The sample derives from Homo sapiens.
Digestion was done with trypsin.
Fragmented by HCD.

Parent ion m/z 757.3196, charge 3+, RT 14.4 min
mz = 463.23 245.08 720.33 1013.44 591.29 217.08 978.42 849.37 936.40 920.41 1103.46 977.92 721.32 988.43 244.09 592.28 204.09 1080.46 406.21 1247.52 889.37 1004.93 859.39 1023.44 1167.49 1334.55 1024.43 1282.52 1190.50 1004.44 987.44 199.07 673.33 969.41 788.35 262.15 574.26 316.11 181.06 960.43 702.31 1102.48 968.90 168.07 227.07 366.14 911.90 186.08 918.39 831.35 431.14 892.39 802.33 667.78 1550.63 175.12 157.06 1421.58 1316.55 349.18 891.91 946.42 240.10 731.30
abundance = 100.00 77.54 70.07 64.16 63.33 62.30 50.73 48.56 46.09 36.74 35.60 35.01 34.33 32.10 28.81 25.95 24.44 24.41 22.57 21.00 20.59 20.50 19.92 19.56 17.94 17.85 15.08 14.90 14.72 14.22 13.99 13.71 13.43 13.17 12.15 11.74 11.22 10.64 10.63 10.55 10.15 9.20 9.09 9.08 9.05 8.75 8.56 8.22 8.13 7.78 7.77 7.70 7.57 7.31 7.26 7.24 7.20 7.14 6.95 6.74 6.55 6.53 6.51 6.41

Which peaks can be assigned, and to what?
175.12 is y1; 262.15 is y2; 349.18 is y3; 406.21 is y4; 463.23 is y5; 591.29 is y6; 720.33 is y7; 849.37 is y8; 936.40 is y9; 1023.44 is y10; 1080.46 is y11; 1167.49 is y12; 1282.52 is y13; 891.91 is y18^2; 920.41 is y19^2; 977.92 is y20^2; 1013.44 is y21^2; 245.08 is b2; 316.11 is b3; 431.14 is b4; 731.30 is b7; 802.33 is b8; 889.37 is b9; 988.43 is b10; 1103.46 is b11; 1190.50 is b12; 1247.52 is b13; 1334.55 is b14; 667.78 is b14^2; 1421.58 is b15; 1550.63 is b16; 574.26 is y6-NH3; 702.31 is y7-H2O; 831.35 is y8-H2O; 918.39 is y9-H2O; 911.90 is y19-NH3^2; 968.90 is y20-H2O^2; 969.41 is y20-NH3^2; 1004.44 is y21-H2O^2; 1004.93 is y21-NH3^2; 227.07 is b2-H2O; 1316.55 is b14-H2O; 217.08 is a2; 244.09 is int. ADG; 978.42 is y20^2 iso1

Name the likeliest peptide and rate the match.
DQ(deam)ADGSRASVDSGSSEEQGGSSR [99%]

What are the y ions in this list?
y1, y2, y3, y4, y5, y6, y7, y8, y9, y10, y11, y12, y13, y18, y19, y20 and y21.

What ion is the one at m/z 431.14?
The ion b4 gives the peak at m/z 431.14; it corresponds to the first 4 residues (DQAD), charge 1+.

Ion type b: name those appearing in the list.
b2, b3, b4, b7, b8, b9, b10, b11, b12, b13, b14, b15 and b16.

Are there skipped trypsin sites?
The chain stayed uncut after R7, which makes 1.